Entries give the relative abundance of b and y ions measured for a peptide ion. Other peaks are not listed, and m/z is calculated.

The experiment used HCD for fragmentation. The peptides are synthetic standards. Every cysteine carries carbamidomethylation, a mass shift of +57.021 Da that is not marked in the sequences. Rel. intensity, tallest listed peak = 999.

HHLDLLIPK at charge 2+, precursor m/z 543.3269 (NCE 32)
147.113 90 y1
244.166 999 y2
275.125 210 b2
308.664 10 b5^2
357.250 40 y3
365.206 10 b6^2
388.209 30 b3
474.797 190 y8^2
503.236 70 b4
583.418 20 y5
616.320 170 b5
698.445 20 y6
729.404 430 b6
811.529 80 y7
842.488 290 b7
948.588 40 y8

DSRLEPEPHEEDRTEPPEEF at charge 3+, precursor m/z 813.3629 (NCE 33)
166.086 430 y1
295.129 40 y2
301.151 20 b5^2
349.677 70 b6^2
359.167 50 b3
414.198 50 b7^2
462.725 20 b8^2
472.251 30 b4
521.224 150 y4
531.254 160 b9^2
595.775 80 b10^2
601.294 460 b5
618.277 589 y5
660.297 50 b11^2
717.810 30 b12^2
757.823 90 y12^2
795.861 60 b13^2
806.350 150 y13^2
827.389 999 b7
846.385 40 b14^2
910.906 799 b15^2
924.442 60 b8
959.432 150 b16^2
1004.468 30 y8
1072.480 300 b18^2
1119.495 30 y9
1137.001 90 b19^2
1248.538 40 y10
1377.580 80 y11

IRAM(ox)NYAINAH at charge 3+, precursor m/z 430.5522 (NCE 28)
156.077 999 y1
227.114 270 y2
227.624 70 y4^2
244.636 90 b4^2
270.192 50 b2
301.658 120 b5^2
341.157 360 y3
341.230 40 b3
344.674 30 y6^2
383.189 120 b6^2
454.241 649 y4
488.265 190 b4
525.278 629 y5
588.783 30 y10^2
602.308 809 b5
688.341 40 y6
765.371 120 b6
836.408 50 b7

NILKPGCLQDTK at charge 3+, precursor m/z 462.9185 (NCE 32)
147.113 130 y1
228.134 140 b2
246.127 20 y4^2
248.160 729 y2
302.669 20 y5^2
341.218 20 b3
363.187 110 y3
459.721 629 y8^2
491.246 170 y4
523.769 410 y9^2
580.311 90 y10^2
604.330 150 y5
636.853 20 y11^2
764.361 50 y6
821.382 130 y7
918.435 999 y8

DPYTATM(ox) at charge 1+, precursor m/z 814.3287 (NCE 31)
166.053 460 y1
213.087 340 b2
267.101 999 y2
338.138 180 y3
376.150 500 b3
439.186 250 y4
477.198 559 b4
548.235 260 b5
649.283 140 b6

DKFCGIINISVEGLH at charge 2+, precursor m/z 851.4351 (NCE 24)
156.077 999 y1
244.129 166 b2
326.182 333 y3
391.198 333 b3
455.225 166 y4
551.228 166 b4
641.325 333 y6
721.334 333 b6
793.922 333 y14^2
834.418 333 b7
868.452 500 y8
981.536 500 y9
1061.545 166 b9
1151.642 333 y11
1311.673 166 y12

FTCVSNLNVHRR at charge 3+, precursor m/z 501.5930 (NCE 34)
175.119 110 y1
249.123 70 b2
397.741 20 y6^2
409.154 10 b3
454.762 30 y7^2
468.279 10 y3
498.278 420 y8^2
547.812 390 y9^2
627.828 999 y10^2
678.352 440 y11^2

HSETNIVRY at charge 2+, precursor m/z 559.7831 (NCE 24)
182.081 30 y1
225.098 480 b2
338.182 60 y2
354.141 100 b3
437.251 70 y3
455.188 30 b4
469.246 240 b8^2
550.335 30 y4
569.231 20 b5
664.378 60 y5
682.315 50 b6
765.425 200 y6
781.384 60 b7
894.468 599 y7
981.500 999 y8